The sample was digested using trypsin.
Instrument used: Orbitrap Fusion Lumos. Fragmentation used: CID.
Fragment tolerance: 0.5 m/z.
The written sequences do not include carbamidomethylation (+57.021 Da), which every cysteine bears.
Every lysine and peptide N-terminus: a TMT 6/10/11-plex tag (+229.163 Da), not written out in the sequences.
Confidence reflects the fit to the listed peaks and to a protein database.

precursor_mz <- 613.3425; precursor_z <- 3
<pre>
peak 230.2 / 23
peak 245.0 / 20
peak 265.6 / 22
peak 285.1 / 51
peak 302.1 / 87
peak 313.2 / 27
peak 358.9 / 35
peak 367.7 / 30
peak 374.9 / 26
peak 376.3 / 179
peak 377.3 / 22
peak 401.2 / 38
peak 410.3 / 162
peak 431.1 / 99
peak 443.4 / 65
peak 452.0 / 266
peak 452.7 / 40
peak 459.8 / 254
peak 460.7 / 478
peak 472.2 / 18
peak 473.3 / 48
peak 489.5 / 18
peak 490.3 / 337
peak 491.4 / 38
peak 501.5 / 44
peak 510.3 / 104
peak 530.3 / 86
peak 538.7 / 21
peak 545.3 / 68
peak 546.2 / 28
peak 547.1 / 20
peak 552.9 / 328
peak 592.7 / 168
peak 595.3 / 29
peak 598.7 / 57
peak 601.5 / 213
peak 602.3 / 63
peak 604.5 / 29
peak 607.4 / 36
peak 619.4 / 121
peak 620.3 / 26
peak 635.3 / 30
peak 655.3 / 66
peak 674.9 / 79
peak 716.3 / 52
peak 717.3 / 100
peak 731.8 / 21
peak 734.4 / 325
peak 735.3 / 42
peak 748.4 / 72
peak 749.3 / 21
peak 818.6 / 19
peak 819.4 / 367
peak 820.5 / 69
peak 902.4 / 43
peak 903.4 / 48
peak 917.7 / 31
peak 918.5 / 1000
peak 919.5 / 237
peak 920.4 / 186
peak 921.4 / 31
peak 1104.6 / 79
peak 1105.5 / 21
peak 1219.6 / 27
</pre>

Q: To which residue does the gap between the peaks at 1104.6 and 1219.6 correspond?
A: The step is 115.0; aspartate (D) has residue mass 115.0 and matches it.

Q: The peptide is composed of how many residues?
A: 11 residues long.

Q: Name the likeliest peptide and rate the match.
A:
#1 IYELAVWDENK (0.99)

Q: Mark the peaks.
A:
y1 +K 376.3
y2 +N 490.3
y3 +E 619.4
y4 +D 734.4
y4++ 367.7
y5++ +W 460.7
y6++ +V 510.3
b3 +IYE 635.3
b5 +LA 819.4
b5++ 410.3
b6 +V 918.5
b6++ 459.8
b7 +W 1104.6
b7++ 552.9
b8 +D 1219.6
b9++ +E 674.9
y2-NH3 473.3
y4-H2O 716.3
y4-NH3 717.3
y5-NH3 903.4
y5-H2O++ 452.0
b5-H2O++ 401.2
b8-H2O++ 601.5
y1 isotope 377.3
y2 isotope 491.4
y3 isotope 620.3
y4 isotope 735.3
b5 isotope 820.5
b6 isotope 919.5
b7 isotope 1105.5

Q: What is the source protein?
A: Zinc finger protein 318 (ZNF318, Q5VUA4), residues 1953 to 1963.

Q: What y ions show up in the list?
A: y1, y2, y3, y4, y5 and y6.